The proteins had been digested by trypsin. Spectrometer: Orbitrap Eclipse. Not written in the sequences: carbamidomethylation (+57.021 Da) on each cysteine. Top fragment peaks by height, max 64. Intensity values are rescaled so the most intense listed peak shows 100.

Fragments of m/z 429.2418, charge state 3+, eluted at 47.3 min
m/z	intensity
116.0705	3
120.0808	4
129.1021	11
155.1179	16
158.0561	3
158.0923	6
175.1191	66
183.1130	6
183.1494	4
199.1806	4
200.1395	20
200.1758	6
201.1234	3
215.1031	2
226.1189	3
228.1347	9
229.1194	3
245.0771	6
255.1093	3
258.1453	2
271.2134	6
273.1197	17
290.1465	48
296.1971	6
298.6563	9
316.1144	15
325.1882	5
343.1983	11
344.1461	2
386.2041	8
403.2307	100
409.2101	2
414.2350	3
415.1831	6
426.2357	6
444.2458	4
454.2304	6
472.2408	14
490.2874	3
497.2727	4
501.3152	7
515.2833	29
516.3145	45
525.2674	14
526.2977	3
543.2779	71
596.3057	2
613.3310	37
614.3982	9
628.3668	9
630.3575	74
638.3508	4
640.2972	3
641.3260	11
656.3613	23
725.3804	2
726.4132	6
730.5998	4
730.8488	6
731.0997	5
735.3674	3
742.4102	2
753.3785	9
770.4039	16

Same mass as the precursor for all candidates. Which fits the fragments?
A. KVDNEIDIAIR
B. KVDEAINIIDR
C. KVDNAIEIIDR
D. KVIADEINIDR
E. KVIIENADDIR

Answer B: KVDEAINIIDR.

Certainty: 0.99
Peak labels: 175.1191: y1 +R; 290.1465: y2 +D; 403.2307: y3 +I; 516.3145: y4 +I; 630.3575: y5 +N; 343.1983: b3 +KVD; 472.2408: b4 +E; 543.2779: b5 +A; 656.3613: b6 +I; 770.4039: b7 +N; 158.0923: y1-NH3; 273.1197: y2-NH3; 386.2041: y3-NH3; 613.3310: y5-NH3; 726.4132: y6-NH3; 325.1882: b3-H2O; 454.2304: b4-H2O; 525.2674: b5-H2O; 638.3508: b6-H2O; 753.3785: b7-NH3; 200.1758: a2; 444.2458: a4; 515.2833: a5; 628.3668: a6; 742.4102: a7; 200.1395: internal IN-CO; 201.1234: internal ID-CO; 215.1031: internal VD; 228.1347: internal IN; 229.1194: internal ID; 245.0771: internal DE; 316.1144: internal DEA; 344.1461: internal VDE; 415.1831: internal VDEA